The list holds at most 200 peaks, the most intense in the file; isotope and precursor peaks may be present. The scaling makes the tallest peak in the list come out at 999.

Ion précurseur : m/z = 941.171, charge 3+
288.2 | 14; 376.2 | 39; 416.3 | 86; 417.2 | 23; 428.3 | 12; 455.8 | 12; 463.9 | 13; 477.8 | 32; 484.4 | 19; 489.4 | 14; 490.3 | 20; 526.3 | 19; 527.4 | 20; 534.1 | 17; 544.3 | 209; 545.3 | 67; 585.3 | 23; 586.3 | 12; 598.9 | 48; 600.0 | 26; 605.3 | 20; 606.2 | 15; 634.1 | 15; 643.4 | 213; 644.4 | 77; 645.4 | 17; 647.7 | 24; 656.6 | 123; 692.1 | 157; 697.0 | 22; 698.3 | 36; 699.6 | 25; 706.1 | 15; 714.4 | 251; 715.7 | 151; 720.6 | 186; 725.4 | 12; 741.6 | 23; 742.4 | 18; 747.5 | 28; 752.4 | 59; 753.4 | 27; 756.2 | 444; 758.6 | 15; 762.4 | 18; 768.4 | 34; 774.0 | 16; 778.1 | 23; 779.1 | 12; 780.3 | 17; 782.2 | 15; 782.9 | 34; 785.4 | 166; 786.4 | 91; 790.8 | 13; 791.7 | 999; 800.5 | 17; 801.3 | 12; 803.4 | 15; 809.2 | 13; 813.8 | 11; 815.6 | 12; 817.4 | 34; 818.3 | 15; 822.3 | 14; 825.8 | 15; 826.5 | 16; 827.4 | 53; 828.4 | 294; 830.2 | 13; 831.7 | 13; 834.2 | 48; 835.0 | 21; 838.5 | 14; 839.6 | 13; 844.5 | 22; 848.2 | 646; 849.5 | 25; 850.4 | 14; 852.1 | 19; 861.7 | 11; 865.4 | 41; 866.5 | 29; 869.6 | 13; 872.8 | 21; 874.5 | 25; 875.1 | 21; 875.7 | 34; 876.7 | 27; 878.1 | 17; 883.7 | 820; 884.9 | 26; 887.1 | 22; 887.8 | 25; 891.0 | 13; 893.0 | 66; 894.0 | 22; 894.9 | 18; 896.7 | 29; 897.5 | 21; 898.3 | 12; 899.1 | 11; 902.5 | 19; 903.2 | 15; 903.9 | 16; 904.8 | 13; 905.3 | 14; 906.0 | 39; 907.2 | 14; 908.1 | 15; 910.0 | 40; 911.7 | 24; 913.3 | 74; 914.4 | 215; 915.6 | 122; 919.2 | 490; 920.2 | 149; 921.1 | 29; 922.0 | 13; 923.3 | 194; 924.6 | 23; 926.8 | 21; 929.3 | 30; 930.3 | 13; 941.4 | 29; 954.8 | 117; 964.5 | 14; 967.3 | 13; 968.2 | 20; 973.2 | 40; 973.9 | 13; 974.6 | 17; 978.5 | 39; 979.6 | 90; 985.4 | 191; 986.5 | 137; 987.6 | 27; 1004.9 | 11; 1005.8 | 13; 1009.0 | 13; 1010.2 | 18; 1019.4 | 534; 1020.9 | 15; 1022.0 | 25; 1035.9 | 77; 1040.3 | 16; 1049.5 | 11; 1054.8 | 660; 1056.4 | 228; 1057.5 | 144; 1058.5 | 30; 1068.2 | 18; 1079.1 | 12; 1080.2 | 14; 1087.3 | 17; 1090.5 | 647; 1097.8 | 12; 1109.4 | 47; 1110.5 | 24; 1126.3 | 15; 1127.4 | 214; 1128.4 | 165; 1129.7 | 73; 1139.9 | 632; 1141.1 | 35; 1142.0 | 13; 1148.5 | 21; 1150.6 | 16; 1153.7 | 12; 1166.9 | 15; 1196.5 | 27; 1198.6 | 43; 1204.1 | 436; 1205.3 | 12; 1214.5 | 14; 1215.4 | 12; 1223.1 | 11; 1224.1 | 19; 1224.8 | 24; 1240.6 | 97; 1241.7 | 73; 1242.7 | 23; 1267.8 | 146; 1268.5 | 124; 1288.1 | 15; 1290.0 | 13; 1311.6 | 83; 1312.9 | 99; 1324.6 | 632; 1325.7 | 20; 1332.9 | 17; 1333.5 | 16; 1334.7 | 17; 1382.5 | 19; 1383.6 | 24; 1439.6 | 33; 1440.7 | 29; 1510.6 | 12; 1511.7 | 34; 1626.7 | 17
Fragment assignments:
416.3 y3 +QLR
544.3 y4 +Q
643.4 y5 +V
714.4 y6 +A
785.4 y7 +A
914.4 y8 +E
985.4 y9 +A
1056.4 y10 +A
1127.4 y11 +A
1240.6 y12 +I
817.4 b6
1196.5 b9 +HLE
791.7 b14²⁺
848.2 b15²⁺ +I
883.7 b16²⁺ +A
919.2 b17²⁺ +A
954.8 b18²⁺ +A
1019.4 b19²⁺ +E
1054.8 b20²⁺ +A
1090.5 b21²⁺ +A
1139.9 b22²⁺ +V
1204.1 b23²⁺ +Q
1267.8 b24²⁺ +Q
1324.6 b25²⁺ +L
768.4 y7-NH3
698.3 b5-H2O
656.6 y13²⁺ or b10²⁺
692.1 y14²⁺ or b11²⁺
720.6 y15²⁺ or b12²⁺
756.2 y16²⁺ or b13²⁺
1311.6 b10 or y13
417.2 y3 13C
545.3 y4 13C
644.4 y5 13C
786.4 y7 13C
818.3 b6 13C
915.6 y8 13C
986.5 y9 13C
1057.5 y10 13C
1128.4 y11 13C
1241.7 y12 13C
Possible peptides:
1. [+229.1629]-TSVAQTHLEDAGAAIAAAEAAVQQLR [confident]
Chemical formula: C117[13C]4H202N35[15N]O41
Calculated monoisotopic mass: 2820.4933 Da
Explained intensity: 71%
Bond coverage: 14 of 25
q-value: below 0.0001
Species: Mus musculus
Stretches of unproven order: T1-T6, H7-E9, D10-A14

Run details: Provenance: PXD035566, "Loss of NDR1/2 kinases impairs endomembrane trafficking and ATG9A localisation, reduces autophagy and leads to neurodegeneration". The sample was obtained from Mus musculus. Sample details: strain: C57BL/6J background; material: hippocampus; time: postnatal day 20; extract: total proteome (phospho-enrichment flow-through), high-pH reversed-phase fraction; tmt mix: 5 control and 5 Ndr1/2 double knockout hippocampi; fraction: high-pH fraction 4. Proteolysis: trypsin. Setup: Orbitrap Eclipse, CID. The fragment scans are low resolution (about ±0.5 m/z).